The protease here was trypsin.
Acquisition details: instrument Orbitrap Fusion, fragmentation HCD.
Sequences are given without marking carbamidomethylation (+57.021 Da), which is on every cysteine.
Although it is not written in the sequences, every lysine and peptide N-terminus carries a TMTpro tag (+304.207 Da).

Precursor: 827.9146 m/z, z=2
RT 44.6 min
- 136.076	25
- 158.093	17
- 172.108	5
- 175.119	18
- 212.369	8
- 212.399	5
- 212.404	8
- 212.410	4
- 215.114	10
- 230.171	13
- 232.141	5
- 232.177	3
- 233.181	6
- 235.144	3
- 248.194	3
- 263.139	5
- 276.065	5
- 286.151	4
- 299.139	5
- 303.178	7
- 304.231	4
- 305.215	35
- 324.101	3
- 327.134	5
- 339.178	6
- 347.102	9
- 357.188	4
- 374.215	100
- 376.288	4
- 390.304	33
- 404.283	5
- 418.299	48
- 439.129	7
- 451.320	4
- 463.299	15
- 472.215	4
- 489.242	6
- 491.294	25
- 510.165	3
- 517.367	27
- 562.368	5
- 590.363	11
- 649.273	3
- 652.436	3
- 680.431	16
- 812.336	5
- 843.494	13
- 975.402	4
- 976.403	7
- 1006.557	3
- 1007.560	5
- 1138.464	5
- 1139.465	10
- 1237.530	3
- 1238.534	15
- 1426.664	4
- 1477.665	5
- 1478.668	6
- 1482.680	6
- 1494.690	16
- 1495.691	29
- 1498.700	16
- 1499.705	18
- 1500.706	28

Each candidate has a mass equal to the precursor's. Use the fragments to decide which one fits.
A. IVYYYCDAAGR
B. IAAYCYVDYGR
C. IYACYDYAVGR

(A)

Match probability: 99%
Interpreted peaks:
y4: 374.215
b1: 418.299
tag ion: 305.215
a1: 390.304
b2: 517.367
imm Y: 136.076
y1: 175.119
y1-NH3: 158.093
b3: 680.431
b4: 843.494
y2-NH3: 215.114
internal-CDA: 347.102
internal-YCD: 439.129
y3: 303.178
y5: 489.242
internal-YY-CO: 299.139
internal-YY: 327.134
y2: 232.141
internal-VY: 263.139
internal-CD: 276.065
y9: 1138.464
y7: 812.336
y3-NH3: 286.151
y8: 975.402
y4-NH3: 357.188
y5-NH3: 472.215
a3: 652.436
internal-YCDA: 510.165
internal-YC: 324.101
y6: 649.273
b5: 1006.557
y10: 1237.530
internal-VY-CO: 235.144